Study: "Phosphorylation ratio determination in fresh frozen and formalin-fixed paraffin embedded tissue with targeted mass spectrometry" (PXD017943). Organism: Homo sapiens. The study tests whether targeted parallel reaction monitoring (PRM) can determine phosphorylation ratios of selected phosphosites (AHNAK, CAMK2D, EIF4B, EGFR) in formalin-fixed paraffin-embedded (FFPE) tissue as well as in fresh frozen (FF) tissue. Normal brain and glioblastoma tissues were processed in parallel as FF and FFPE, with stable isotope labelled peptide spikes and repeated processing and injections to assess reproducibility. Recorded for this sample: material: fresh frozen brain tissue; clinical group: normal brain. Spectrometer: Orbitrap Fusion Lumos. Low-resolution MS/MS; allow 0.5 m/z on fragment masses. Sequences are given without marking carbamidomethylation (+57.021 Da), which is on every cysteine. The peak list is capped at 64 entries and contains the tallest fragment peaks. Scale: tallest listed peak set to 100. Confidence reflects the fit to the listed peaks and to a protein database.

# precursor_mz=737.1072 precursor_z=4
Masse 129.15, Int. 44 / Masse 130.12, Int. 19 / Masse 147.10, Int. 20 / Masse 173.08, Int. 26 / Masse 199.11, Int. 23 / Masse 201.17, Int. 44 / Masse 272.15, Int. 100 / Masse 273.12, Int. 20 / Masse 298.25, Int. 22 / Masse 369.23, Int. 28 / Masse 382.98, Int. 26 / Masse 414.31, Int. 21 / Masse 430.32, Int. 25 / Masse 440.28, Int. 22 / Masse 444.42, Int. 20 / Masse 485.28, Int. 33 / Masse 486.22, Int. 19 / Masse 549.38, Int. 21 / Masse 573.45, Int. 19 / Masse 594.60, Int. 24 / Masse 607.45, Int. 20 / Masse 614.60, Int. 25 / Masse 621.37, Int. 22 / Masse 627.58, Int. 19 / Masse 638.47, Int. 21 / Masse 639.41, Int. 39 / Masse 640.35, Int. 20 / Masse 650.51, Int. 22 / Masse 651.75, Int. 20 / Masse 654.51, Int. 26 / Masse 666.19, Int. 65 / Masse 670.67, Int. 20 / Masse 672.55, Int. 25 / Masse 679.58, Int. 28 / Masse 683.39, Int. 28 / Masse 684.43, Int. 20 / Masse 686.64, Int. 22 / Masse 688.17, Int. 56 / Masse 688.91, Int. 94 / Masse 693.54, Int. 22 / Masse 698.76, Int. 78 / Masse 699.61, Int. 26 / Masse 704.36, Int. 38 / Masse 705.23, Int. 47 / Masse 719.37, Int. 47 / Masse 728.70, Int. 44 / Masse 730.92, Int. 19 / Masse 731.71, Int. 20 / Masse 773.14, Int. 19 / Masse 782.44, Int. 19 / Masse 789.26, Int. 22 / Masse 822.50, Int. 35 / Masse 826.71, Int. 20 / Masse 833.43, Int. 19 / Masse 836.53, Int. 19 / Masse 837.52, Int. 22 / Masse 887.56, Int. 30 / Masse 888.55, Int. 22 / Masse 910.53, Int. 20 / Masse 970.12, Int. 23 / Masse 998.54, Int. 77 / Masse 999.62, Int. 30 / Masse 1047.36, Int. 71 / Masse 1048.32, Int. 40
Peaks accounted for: {"y1 +K": 147.10, "y4 +PGE": 430.32, "y7 +TTS": 719.37, "y9 +PA": 887.56, "y9^2": 444.42, "y19^2": 970.12, "y20^2 +G": 998.54, "y20^3": 666.19, "y21^2 +P": 1047.36, "y21^3": 698.76, "b2 +AE": 201.17, "b3 +A": 272.15, "b5 +AA": 414.31, "b6 +A": 485.28, "b8 +PT": 683.39, "b9 +V": 782.44, "y1-18": 129.15, "a2": 173.08, "y16-98^2 or y15^2": 773.14, "y9+i": 888.55}
Sequence: AEAAAAPTVAPGPAQPGHVS[+79.9663]PTPATTSPGEK (weak); AEAAAAPTVAPGPAQPGHVSPT[+79.9663]PATTSPGEK (weak)
Same sequence; the site is what is uncertain.
Protein: Numb-like protein (NUMBL, Q9Y6R0)
Species: Homo sapiens
Precursor neutral mass: 2944.400 Da